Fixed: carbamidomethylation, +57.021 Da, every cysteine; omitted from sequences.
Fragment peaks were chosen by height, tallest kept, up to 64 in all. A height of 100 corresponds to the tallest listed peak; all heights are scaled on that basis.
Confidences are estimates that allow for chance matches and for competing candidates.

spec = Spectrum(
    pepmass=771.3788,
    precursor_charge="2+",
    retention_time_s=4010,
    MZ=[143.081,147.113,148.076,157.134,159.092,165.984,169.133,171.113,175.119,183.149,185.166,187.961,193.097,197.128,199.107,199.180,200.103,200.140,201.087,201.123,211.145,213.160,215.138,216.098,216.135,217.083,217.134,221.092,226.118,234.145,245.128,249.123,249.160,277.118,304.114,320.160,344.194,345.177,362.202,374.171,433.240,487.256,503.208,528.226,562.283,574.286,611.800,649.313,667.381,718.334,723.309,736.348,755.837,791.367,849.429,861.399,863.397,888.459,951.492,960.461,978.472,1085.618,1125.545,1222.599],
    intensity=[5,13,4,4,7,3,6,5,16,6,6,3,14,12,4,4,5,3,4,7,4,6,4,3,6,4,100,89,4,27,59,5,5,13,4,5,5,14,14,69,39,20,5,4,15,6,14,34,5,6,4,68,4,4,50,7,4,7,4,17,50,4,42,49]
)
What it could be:
- YGVPFELSSEAQSK	99%
Share of listed intensity explained: 86% | Bond coverage: 12 of 13
Peak annotations: 217.134 [internal PF-CO], 221.092 [b2], 374.171 [internal PFE], 736.348 [y7], 245.128 [internal PF], 849.429 [y8], 978.472 [y9], 1222.599 [y11], 1125.545 [y10], 433.240 [y4], 649.313 [y6], 234.145 [y2], 487.256 [internal PFEL], 960.461 [y9-H2O], 562.283 [y5], 193.097 [a2], 611.800 [y11²⁺], 345.177 [y3-NH3], 362.202 [y3], 147.113 [y1], 277.118 [internal FE], 197.128 [internal VP], 201.123 [internal LS], 718.334 [y7-H2O], 169.133 [internal VP-CO], 574.286 [internal PFELS], 216.135 [y2-H2O], 344.194 [y3-H2O], 249.123 [internal FE-CO], 200.103 [internal AQ], 320.160 [b3], 217.083 [internal SE], 201.087 [internal EA], 304.114 [internal SSE], 216.098 [internal QS]

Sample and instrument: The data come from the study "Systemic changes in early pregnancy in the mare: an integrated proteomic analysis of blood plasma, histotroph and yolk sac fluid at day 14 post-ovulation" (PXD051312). Sample: Equus caballus. The study examines systemic proteome changes in early equine pregnancy by comparing blood plasma from pregnant and non-pregnant Thoroughbred mares at day 14 after ovulation. Plasma results were aligned with proteomes of uterine fluid (histotroph) and conceptus yolk sac fluid from 14-day pregnant mares. Plasma lysed in Na2CO3 with inhibitors, sonicated, urea/thiourea denatured, reduced (DTT), alkylated (iodoacetamide), Lys-C/trypsin digested, lipids precipitated with formic acid, desalted; processed in batches of 12; LC-MS/MS on Orbitrap (Exactive Plus / Exploris 480). Digestion of the proteins employed trypsin. MS2 fragmentation method: HCD.